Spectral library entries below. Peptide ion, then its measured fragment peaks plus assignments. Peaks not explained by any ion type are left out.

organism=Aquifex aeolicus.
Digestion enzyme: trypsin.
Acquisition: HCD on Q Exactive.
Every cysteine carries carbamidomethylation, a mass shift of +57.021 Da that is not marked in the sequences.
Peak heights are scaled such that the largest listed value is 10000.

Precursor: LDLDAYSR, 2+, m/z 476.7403
158.092 : 276 <y1-NH3> | 175.119 : 1439 <y1> | 201.124 : 5195 <a2> | 229.118 : 5781 <b2> | 235.107 : 153 <internal AY>
245.125 : 742 <y2-NH3> | 262.151 : 847 <y2> | 300.154 : 244 <internal LDA> | 344.145 : 563 <internal DLD> | 408.189 : 510 <y3-NH3>
415.180 : 318 <internal DLDA> | 425.213 : 1985 <y3> | 479.226 : 165 <y4-NH3> | 496.251 : 8516 <y4> | 594.253 : 333 <y5-NH3>
611.278 : 10000 <y5> | 706.349 : 292 <y6-H2O> | 724.362 : 9980 <y6> | 778.359 : 565 <b7> | 821.380 : 518 <y7-H2O>
839.388 : 8823 <y7>
Conf.: very strong, 99%

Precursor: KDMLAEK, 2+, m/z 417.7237
226.120 : 681 <b2-H2O> | 227.103 : 997 <b2-NH3> | 258.145 : 2829 <y2-H2O> | 276.155 : 3110 <y2> | 347.193 : 2380 <y3>
358.143 : 2019 <b3-NH3> | 360.158 : 1561 <internal DML> | 409.211 : 5183 <precursor-NH3^2> | 431.196 : 1263 <internal DMLA> | 460.272 : 2142 <y4>
471.231 : 574 <b4-NH3> | 488.256 : 548 <b4> | 542.273 : 583 <b5-NH3> | 559.294 : 1126 <b5> | 591.319 : 3272 <y5>
688.333 : 777 <b6> | 706.344 : 10000 <y6>
Conf.: very strong, 99%

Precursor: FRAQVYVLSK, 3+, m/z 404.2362
173.128 : 756 <internal LS-CO> | 185.164 : 1019 <internal VL-CO> | 201.123 : 825 <internal LS> | 213.160 : 690 <internal VL> | 216.134 : 1412 <y2-H2O>
234.145 : 8184 <y2> | 235.144 : 3159 <internal VY-CO> | 252.140 : 1345 <b4^2> | 263.139 : 2289 <internal VY> | 287.151 : 1055 <b2-NH3>
304.177 : 988 <b2> | 329.218 : 500 <y3-H2O> | 347.229 : 7188 <y3> | 375.214 : 1060 <b3> | 428.288 : 355 <y4-H2O>
446.297 : 5488 <y4> | 475.277 : 2184 <a4> | 486.246 : 384 <b4-NH3> | 503.272 : 10000 <b4> | 574.346 : 5210 <a5>
585.314 : 1323 <b5-NH3> | 602.340 : 6455 <b5> | 609.361 : 3582 <y5> | 708.427 : 426 <y6> | 748.384 : 1111 <b6-NH3>
765.405 : 2434 <b6>
Conf.: very strong, 99%